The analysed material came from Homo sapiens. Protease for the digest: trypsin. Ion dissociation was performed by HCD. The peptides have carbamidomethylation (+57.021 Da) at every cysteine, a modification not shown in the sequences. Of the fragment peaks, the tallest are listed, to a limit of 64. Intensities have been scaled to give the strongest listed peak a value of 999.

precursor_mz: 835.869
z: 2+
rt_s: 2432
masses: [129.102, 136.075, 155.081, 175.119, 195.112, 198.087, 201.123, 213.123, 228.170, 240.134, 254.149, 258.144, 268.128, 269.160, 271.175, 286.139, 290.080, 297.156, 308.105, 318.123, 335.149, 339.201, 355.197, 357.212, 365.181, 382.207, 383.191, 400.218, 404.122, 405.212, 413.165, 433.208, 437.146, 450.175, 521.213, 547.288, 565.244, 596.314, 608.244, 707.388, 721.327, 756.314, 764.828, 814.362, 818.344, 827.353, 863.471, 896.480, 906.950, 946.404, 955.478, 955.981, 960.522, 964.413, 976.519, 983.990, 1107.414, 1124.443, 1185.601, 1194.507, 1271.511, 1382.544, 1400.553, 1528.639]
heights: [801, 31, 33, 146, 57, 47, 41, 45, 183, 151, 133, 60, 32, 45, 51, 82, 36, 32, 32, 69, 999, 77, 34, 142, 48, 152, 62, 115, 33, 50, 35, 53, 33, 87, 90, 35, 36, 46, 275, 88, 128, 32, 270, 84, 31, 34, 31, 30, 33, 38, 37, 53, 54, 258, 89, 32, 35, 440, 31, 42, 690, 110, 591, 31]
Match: [Carbamyl]-VKEFCENLSADCR
P(correct): 99%
Modifications: carbamylation on the N-terminus
Formula: C67H107N21O25S2
Matched intensity: 69%
Cleavages seen: 11 of 12
Source protein: Serine/threonine-protein phosphatase 2A 65 kDa regulatory subunit A alpha isoform (PPP2R1A, P30153)
Protein positions: 306-318
Species: Homo sapiens
Neutral mass: 1669.723 Da
Identified fragments:
175.119	y1
201.123	int. LS
240.134	int. KE-H2O
254.149	b2-NH3
258.144	int. KE
271.175	b2
290.080	int. CE
308.105	int. FC
318.123	y2-NH3
335.149	y2
382.207	b3-H2O
383.191	b3-NH3
400.218	b3
404.122	int. CEN
405.212	int. KEF
437.146	int. EFC
450.175	y3
521.213	y4
547.288	b4
565.244	int. KEFC
608.244	y5
721.327	y6
756.314	y12-NH3++
764.828	y12++
818.344	b6-H2O
827.353	precursor-NH3++
946.404	y8-H2O
964.413	y8
1107.414	y9-NH3
1124.443	y9
1271.511	y10
1382.544	y11-H2O
1400.553	y11
1528.639	y12